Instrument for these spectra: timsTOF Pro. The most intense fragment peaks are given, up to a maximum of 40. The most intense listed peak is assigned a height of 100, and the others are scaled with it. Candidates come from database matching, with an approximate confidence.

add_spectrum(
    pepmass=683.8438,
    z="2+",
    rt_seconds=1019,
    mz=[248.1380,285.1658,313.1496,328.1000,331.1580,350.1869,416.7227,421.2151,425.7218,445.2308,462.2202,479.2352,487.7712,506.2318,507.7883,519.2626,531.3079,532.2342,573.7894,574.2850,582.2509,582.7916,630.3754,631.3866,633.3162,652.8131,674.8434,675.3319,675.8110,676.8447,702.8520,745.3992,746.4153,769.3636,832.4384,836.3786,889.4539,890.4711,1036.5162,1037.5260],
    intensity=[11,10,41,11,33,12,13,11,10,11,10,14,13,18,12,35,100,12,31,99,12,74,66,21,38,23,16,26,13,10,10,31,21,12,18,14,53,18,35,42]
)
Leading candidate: TTQFGSDVPMKR
Estimated probability: 99%
Lower-ranked matches: none in contention
Molecular formula: C58H95N17O19S | Monoisotopic mass: 1365.6711 Da | Matched intensity: 70% | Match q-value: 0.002 | Protein match: NADPH-dependent aldehyde reductase 1, chloroplastic-like (LOC101506833, A0A1S2XVM2) | Precursor neutral mass: 1365.673 Da | Order not shown by the fragments: P9-R12
Annotation: {"531.3079": "y(4)+", "630.3754": "y(5)+", "745.3992": "y(6)+", "832.4384": "y(7)+", "416.7227": "y(7)++", "889.4539": "y(8)+", "445.2308": "y(8)++", "1036.5162": "y(9)+", "582.7916": "y(10)++", "633.3162": "y(11)++", "331.1580": "b(3)+", "836.3786": "b(8)+", "573.7894": "y(10)-H2O++", "574.2850": "y(10)-NH3++", "313.1496": "b(3)-H2O+", "674.8434": "parent-H2O++", "675.3319": "parent-NH3++", "1037.5260": "y(9)+ 13C"}